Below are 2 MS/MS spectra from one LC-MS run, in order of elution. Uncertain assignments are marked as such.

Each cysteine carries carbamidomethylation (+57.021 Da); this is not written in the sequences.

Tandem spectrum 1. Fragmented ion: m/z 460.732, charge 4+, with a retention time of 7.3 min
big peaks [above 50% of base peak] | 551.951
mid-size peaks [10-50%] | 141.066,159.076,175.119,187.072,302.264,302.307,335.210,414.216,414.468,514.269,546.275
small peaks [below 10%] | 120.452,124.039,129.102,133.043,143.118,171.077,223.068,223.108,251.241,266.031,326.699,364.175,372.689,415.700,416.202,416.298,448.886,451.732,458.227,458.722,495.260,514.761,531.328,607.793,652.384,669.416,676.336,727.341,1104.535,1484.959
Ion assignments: y1 +R (175.119); y7++ (372.689); y9++ +GN (458.227); y10++ +I (514.761); y12++ +GE (607.793); y14+++ +LR (495.260); y15+++ +G (514.269); y16+++ +P(ox) (551.951); y16++++ (414.216); b2 +GE (187.072); y7-NH3 (727.341); y7-NH3++ (364.175); a2 (159.076); P(ox)G internal (171.077); y16++++ isotope (414.468)
Candidate: GEP(ox)GLRGEIGNP(ox)GRDGAR, 0.35

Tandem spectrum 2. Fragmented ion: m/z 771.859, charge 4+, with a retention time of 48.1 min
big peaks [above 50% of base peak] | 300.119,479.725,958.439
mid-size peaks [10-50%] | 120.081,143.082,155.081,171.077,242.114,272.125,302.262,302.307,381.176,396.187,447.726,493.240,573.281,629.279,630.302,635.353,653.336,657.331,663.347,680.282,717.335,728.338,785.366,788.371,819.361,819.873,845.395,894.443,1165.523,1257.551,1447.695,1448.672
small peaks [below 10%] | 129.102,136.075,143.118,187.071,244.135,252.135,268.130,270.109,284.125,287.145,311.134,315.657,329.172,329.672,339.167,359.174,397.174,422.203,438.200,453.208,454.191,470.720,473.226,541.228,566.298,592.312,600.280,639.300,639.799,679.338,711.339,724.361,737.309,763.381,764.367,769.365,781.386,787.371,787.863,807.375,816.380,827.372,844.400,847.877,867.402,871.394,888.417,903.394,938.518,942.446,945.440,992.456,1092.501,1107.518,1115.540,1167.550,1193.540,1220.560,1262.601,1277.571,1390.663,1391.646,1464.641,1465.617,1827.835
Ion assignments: y5 (573.281); y5++ (287.145); y6 +G (630.302); y6++ (315.657); y7 +S (717.335); y7++ (359.174); y8 +A (788.371); y9 +G (845.395); y10 +P(ox) (958.439); y10++ (479.725); y13 +P(ox)GE (1257.551); y13++ (629.279); y17++ (819.361); y18++ +G (847.877); b7 (592.312); b8 +A (663.347); b13 (1115.540); b14 +F (1262.601); b15 +Q (1390.663); b16 +G (1447.695); y7-CH4SO (653.336); y9-H2O (827.372); y10-CH4SO (894.443); y10-CH4SO++ (447.726); y10-H2O++ (470.720); y19-NH3++ (903.394); y31-H2O++ (1448.672); a2 (143.118); a8 (635.353); P(ox)G-CO internal (143.082); GP internal (155.081); P(ox)G internal (171.077); GE internal (187.071); GAP(ox) internal (242.114); GPP internal (252.135); P(ox)GP internal (268.130); PGE internal (284.125); GEP(ox) internal (300.119); PGAP(ox) internal (339.167); PPGE internal (381.176); P(ox)GPQ internal (396.187); PGEP(ox) internal (397.174); P(ox)GPPG internal (422.203); P(ox)GPQG internal (453.208); PGEP(ox)G internal (454.191); P(ox)GPPGA internal (493.240); P(ox)GEP(ox)GA internal (541.228); P(ox)GPQGF internal (600.280); Imm-F (120.081)
Candidate: GLP(ox)GPPGAP(ox)GPQGFQGPPGEP(ox)GEP(ox)GASGPM(ox)GPR, 0.15; GLPGPP(ox)GAP(ox)GPQGFQGPPGEP(ox)GEP(ox)GASGPM(ox)GPR, 0.15
Positional isomers that this scan does not fully resolve.

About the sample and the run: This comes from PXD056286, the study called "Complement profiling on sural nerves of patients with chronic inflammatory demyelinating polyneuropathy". Taxonomy: Homo sapiens. Sample conditions: material: sural nerve. Enzymatic digestion was performed using trypsin. Fragmentation: HCD; instrument: Q Exactive HF.